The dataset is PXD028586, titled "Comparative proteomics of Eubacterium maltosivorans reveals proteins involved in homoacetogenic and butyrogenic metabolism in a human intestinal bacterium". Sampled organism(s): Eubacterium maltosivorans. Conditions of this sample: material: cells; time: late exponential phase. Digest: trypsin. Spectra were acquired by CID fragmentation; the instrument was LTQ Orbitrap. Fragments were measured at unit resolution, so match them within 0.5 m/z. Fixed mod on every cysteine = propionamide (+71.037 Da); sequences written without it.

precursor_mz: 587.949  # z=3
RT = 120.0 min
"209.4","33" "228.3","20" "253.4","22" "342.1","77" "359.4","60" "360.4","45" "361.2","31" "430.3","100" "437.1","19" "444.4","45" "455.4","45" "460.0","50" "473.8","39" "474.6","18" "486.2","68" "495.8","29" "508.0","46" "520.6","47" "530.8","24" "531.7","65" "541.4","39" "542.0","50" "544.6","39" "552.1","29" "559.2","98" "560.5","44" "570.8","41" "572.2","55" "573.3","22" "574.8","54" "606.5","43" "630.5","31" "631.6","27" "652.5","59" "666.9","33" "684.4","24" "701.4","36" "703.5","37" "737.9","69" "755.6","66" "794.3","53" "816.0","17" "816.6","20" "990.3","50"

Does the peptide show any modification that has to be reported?
No, none.

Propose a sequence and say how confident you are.
DNMVQIACDAAEAAIR, probability 99%

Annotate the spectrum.
359.4 → y3
430.3 → y4
559.2 → y5
990.3 → y9
495.8 → y9(2+)
460.0 → b4
473.8 → b8(2+)
666.9 → b12(2+)
737.9 → b14(2+)
794.3 → b15(2+)
531.7 → y10(2+) or b9(2+)
684.4 → y7-17 or b6-17
701.4 → y7 or y13(2+)

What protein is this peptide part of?
Propanediol dehydratase large subunit PduC (pduC, A0A4P9C890), residues 149 to 164.

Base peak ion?
Ion: y4. m/z: 430.3. Corresponds to the last 4 residues (AAIR), charge 1+.

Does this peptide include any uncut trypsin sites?
Missed sites: 0.

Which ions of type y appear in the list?
y3, y4, y5 and y9.